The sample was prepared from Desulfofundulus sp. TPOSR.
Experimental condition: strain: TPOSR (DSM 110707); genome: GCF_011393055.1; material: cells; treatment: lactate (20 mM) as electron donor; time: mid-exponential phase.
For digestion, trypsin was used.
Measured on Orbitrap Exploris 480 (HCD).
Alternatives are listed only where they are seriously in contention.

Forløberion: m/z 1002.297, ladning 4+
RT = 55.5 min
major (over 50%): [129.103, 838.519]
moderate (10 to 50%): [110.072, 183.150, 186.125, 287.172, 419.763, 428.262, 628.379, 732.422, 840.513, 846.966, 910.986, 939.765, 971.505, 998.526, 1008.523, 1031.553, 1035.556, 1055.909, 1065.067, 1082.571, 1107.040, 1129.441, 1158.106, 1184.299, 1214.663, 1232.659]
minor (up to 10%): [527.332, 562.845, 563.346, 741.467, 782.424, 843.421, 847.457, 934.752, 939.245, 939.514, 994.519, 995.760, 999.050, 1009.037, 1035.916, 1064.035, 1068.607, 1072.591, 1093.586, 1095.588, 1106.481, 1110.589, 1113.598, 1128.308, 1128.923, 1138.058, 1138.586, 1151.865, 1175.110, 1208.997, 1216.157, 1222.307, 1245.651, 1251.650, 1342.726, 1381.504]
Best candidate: KVNGESLDPVALVEKLNALGGANGIGVVDMVENRLVGMK
Match confidence: 60%
Other candidates: none found
Precursor neutral mass: 4005.159 Da
What each peak is:
129.103 → y1-H2O
843.421 → b8
846.966 → b16(2+)
939.514 → b18(2+)
971.505 → y19-NH3(2+)
1008.523 → y20(2+)
1065.067 → y21(2+)
1093.586 → y32(3+)
1110.589 → b11
1222.307 → y36(3+)
1342.726 → y26(2+)